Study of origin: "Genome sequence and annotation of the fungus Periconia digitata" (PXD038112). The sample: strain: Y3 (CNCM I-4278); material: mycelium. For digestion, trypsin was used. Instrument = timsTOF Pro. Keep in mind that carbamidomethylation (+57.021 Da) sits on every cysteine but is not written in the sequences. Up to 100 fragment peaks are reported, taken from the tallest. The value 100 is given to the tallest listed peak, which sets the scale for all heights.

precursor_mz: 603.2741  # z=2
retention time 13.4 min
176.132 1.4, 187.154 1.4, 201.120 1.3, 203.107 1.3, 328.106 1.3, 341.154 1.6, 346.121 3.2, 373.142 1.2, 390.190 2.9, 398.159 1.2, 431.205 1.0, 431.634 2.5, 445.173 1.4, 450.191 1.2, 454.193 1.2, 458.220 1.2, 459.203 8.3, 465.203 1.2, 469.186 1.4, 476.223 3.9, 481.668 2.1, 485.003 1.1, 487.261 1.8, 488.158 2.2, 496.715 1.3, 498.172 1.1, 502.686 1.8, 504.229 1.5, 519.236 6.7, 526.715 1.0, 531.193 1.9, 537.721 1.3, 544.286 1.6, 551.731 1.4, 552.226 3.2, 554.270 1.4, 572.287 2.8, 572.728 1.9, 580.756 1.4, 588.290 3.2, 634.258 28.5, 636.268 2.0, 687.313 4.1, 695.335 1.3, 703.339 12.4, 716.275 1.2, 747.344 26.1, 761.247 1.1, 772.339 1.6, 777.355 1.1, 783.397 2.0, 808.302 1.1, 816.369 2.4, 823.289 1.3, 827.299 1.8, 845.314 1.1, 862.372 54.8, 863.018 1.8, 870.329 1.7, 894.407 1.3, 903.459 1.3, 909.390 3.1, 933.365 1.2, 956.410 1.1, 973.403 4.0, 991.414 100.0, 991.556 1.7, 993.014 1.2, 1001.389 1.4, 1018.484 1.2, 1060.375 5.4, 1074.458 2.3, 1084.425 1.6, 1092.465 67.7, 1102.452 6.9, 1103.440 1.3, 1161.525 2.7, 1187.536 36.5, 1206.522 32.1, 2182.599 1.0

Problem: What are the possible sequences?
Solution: LTEDLDEGGEK
Posterior probability: 99%
Other possibilities: n/a

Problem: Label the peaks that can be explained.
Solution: y4 = 390.190; y5 = 519.236; y6 = 634.258; y7 = 747.344; y8 = 862.372; y9 = 991.414; y10 = 1092.465; b4 = 459.203; b5 = 572.287; b6 = 687.313; y9-H2O = 973.403; y10-H2O = 1074.458; y10-H2O²⁺ = 537.721; b5-H2O = 554.270; TED internal = 346.121

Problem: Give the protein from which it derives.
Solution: nitrilase (PDIGIT_LOCUS13981, A0A9W4UTQ7), residues 271 to 281.

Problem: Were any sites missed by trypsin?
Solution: None.

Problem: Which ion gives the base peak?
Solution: The ion observed at m/z 991.414 is y9. It represents the last 9 residues (EDLDEGGEK), charge 1+.